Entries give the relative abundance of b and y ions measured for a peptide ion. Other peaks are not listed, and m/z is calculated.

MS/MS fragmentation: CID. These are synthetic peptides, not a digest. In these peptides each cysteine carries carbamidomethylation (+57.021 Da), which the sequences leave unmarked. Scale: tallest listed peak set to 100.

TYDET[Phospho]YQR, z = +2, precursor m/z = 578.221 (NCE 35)
175.12 3 y(1)
265.12 20 b(2)
303.18 8 y(2)
380.15 10 b(3)
446.17 2 y(6)^2
466.24 8 y(3)
509.19 100 b(4)
527.70 6 y(7)^2
647.25 5 y(4)
776.30 9 y(5)
891.32 75 y(6)
981.32 4 b(7)

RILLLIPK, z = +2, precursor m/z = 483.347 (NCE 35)
147.11 2 y(1)
244.17 42 y(2)
357.25 2 y(3)
496.36 1 b(4)
609.44 8 b(5)
722.53 100 b(6)

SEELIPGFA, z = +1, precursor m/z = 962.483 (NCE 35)
346.12 4 b(3)
391.20 100 y(4)
459.21 13 b(4)
504.28 6 y(5)
572.29 57 b(5)
617.37 2 y(6)
669.35 2 b(6)
726.37 6 b(7)
746.41 3 y(7)
873.44 87 b(8)
875.45 3 y(8)

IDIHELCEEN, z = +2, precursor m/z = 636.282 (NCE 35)
229.12 3 b(2)
262.10 6 y(2)
342.20 3 b(3)
361.20 1 b(6)^2
391.15 7 y(3)
441.21 1 b(7)^2
465.68 1 y(7)^2
479.26 9 b(4)
505.73 11 b(8)^2
522.23 5 y(8)^2
551.18 25 y(4)
570.26 43 b(9)^2
579.74 8 y(9)^2
608.30 100 b(5)
664.26 5 y(5)
721.39 27 b(6)
793.30 7 y(6)
881.42 30 b(7)
930.36 4 y(7)
1010.46 33 b(8)
1043.45 5 y(8)
1139.50 54 b(9)
1158.47 1 y(9)

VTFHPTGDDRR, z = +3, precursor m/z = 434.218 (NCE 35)
166.11 19 y(2)^2
175.12 6 y(1)
201.12 10 b(2)
223.63 98 y(3)^2
291.66 1 b(5)^2
331.22 9 y(2)
360.18 6 y(6)^2
370.69 2 b(7)^2
408.70 73 y(7)^2
428.20 34 b(8)^2
446.25 2 y(3)
477.23 23 y(8)^2
485.25 10 b(4)
550.77 100 y(9)^2
563.77 2 b(10)^2
601.29 59 y(10)^2
816.40 2 y(7)
855.40 25 b(8)
970.43 3 b(9)

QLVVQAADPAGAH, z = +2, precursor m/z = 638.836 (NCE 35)
227.11 4 y(2)
242.15 12 b(2)
284.14 5 y(3)
341.22 30 b(3)
355.17 4 y(4)
419.20 8 y(9)^2
440.29 24 b(4)
452.23 100 y(5)
468.73 15 y(10)^2
518.26 6 y(11)^2
567.25 70 y(6)
568.35 39 b(5)
574.81 14 y(12)^2
709.33 85 y(8)
710.42 41 b(7)
825.45 36 b(8)
837.38 42 y(9)
922.50 2 b(9)
936.45 53 y(10)
993.54 4 b(10)
1035.52 29 y(11)
1050.56 3 b(11)
1121.59 20 b(12)

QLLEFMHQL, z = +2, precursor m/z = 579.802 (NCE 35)
242.15 14 b(2)
338.17 29 y(5)^2
355.23 10 b(3)
397.22 33 y(3)
450.23 10 b(7)^2
459.23 14 y(7)^2
484.28 10 b(4)
514.26 57 b(8)^2
528.26 33 y(4)
675.33 100 y(5)
804.37 38 y(6)
917.45 29 y(7)

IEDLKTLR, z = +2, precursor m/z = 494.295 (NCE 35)
175.12 8 y(1)
243.13 26 b(2)
259.18 4 y(4)^2
288.20 8 y(2)
315.72 30 y(5)^2
358.16 55 b(3)
373.23 86 y(6)^2
389.25 56 y(3)
407.24 1 b(7)^2
437.75 66 y(7)^2
471.24 11 b(4)
517.35 58 y(4)
599.34 2 b(5)
630.43 50 y(5)
700.39 4 b(6)
745.46 100 y(6)
813.47 4 b(7)
874.50 16 y(7)

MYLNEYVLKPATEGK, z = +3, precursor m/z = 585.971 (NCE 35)
295.11 10 b(2)
408.20 3 b(3)
471.78 1 y(9)^2
553.32 4 y(10)^2
577.80 4 b(9)^2
602.31 6 y(6)
617.84 2 y(11)^2
674.86 20 y(12)^2
731.40 100 y(13)^2
812.93 46 y(14)^2
814.34 8 b(6)
1026.50 1 b(8)

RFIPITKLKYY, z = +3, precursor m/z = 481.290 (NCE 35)
182.08 13 y(1)
209.13 1 b(3)^2
257.66 13 b(4)^2
293.67 7 y(4)^2
304.18 6 b(2)
314.20 4 b(5)^2
345.14 22 y(2)
357.71 12 y(5)^2
364.73 6 b(6)^2
408.24 44 y(6)^2
417.26 100 b(3)
428.77 4 b(7)^2
464.78 16 y(7)^2
473.24 66 y(3)
485.32 6 b(8)^2
513.31 13 y(8)^2
514.31 6 b(4)
549.36 50 b(9)^2
569.85 6 y(9)^2
586.32 38 y(4)
627.40 43 b(5)
630.89 35 b(10)^2
714.42 19 y(5)
728.45 19 b(6)
815.47 34 y(6)
856.54 4 b(7)
969.62 1 b(8)
1025.60 1 y(8)

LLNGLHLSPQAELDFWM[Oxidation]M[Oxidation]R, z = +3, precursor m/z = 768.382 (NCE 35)
322.15 10 y(2)
341.22 5 b(3)
381.24 1 b(7)^2
398.24 1 b(4)
401.67 10 y(5)^2
459.19 6 y(6)^2
469.19 39 y(3)
473.28 2 b(9)^2
511.32 2 b(5)
515.73 24 y(7)^2
537.31 9 b(10)^2
572.83 21 b(11)^2
580.25 11 y(8)^2
615.77 7 y(9)^2
637.35 100 b(12)^2
648.38 5 b(6)
655.27 91 y(4)
679.80 9 y(10)^2
693.89 91 b(13)^2
728.32 41 y(11)^2
751.40 70 b(14)^2
761.47 7 b(7)
802.34 52 y(5)
824.94 43 b(15)^2
828.38 8 y(13)^2
848.50 33 b(8)
896.91 5 y(14)^2
917.36 94 y(6)
917.98 72 b(16)^2
945.55 10 b(9)
953.45 6 y(15)^2
981.96 3 y(16)^2
991.50 22 b(17)^2
1030.45 43 y(7)
1038.99 14 y(17)^2
1065.01 21 b(18)^2
1073.61 20 b(10)
1144.65 11 b(11)
1159.49 10 y(8)
1230.53 5 y(9)
1273.69 16 b(12)
1386.77 6 b(13)
1501.80 2 b(14)